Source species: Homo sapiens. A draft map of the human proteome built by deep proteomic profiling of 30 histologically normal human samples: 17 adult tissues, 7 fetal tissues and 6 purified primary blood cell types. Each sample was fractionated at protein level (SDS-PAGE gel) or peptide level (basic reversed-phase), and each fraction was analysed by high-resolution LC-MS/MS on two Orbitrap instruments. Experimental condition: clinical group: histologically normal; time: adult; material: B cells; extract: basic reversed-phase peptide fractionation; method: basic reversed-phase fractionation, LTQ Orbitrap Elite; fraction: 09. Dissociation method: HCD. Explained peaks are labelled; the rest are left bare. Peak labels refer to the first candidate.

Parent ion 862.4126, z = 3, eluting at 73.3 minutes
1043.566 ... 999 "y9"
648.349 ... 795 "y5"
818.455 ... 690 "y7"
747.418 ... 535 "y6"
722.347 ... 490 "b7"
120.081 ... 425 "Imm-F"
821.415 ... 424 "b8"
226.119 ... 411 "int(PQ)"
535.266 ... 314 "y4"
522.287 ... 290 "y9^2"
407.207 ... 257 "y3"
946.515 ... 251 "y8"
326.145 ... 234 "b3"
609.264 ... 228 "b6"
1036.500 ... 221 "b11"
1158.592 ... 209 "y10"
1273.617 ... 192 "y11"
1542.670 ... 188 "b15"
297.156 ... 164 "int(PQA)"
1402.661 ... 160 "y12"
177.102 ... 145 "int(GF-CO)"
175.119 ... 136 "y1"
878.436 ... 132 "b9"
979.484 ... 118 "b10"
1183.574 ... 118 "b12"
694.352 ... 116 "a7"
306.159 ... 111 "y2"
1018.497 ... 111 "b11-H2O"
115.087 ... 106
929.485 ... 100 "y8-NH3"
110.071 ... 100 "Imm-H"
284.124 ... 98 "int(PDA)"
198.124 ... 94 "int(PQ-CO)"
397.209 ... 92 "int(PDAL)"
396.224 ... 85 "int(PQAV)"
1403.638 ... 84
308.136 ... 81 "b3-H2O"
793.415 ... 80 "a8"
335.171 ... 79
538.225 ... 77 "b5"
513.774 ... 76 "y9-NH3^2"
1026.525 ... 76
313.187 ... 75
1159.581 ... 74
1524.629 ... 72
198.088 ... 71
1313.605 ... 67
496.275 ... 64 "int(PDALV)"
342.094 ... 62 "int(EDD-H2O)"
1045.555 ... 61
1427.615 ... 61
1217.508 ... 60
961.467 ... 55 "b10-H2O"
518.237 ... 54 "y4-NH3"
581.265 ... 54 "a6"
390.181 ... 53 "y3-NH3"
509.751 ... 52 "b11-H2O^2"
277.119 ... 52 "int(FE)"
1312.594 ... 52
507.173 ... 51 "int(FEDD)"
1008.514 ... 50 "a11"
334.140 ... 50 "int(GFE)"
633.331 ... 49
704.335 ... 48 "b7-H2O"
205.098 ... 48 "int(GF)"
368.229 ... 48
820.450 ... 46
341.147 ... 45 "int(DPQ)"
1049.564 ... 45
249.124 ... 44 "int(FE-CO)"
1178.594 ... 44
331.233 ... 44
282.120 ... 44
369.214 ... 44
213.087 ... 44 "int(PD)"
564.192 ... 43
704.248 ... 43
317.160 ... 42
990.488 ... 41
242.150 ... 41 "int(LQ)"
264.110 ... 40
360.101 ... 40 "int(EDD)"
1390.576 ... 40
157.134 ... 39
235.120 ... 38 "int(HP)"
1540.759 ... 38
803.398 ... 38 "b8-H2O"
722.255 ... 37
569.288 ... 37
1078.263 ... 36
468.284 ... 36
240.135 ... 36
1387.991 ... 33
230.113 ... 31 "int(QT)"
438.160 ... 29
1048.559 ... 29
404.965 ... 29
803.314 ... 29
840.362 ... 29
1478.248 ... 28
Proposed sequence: STHPDALVGTGFEDDPQAVLQTMR (0.99)
Formula: C110H173N31O39S
Calculated monoisotopic mass: 2584.2228 Da
Mass error: -2.6 ppm
Bonds covered: 20 of 23
Taxon: Homo sapiens
Observed mass: 2584.216 Da
Stretches of unproven order: S1-H3, P4-D5